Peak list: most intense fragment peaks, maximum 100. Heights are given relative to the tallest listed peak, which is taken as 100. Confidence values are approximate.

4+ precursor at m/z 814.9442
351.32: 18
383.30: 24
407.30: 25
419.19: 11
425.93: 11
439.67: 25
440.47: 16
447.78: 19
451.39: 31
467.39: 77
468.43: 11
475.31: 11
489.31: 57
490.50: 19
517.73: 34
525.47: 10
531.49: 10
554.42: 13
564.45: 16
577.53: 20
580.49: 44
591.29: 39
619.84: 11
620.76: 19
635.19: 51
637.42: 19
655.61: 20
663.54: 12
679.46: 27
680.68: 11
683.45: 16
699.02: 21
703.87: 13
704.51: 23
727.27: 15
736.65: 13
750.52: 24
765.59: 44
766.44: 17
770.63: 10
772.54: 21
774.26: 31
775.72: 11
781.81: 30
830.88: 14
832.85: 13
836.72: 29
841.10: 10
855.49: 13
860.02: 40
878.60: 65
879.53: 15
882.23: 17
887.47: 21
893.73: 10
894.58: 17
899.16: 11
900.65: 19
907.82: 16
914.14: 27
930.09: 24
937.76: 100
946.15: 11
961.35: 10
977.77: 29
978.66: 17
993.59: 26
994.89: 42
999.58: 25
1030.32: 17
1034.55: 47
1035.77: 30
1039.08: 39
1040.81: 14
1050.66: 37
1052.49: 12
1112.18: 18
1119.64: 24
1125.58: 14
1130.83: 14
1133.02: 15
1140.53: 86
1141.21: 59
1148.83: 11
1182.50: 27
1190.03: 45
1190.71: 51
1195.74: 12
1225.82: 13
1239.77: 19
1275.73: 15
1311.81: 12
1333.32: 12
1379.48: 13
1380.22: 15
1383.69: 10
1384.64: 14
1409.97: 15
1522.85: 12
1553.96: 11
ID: no reliable match
Precursor neutral mass: 3255.748 Da

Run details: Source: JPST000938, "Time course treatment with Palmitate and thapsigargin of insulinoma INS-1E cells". The sample was obtained from Rattus rattus. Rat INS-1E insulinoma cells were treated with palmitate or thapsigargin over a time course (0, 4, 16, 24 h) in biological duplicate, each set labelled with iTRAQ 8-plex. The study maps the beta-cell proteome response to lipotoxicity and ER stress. Experimental condition: material: INS-1E insulinoma cells; strain: INS-1E. The peptides come from proteins digested with trypsin. The peptide ions were fragmented by CID; the mass spectrometer was LTQ Orbitrap Velos. Expect fragment mass errors of up to 0.5 m/z.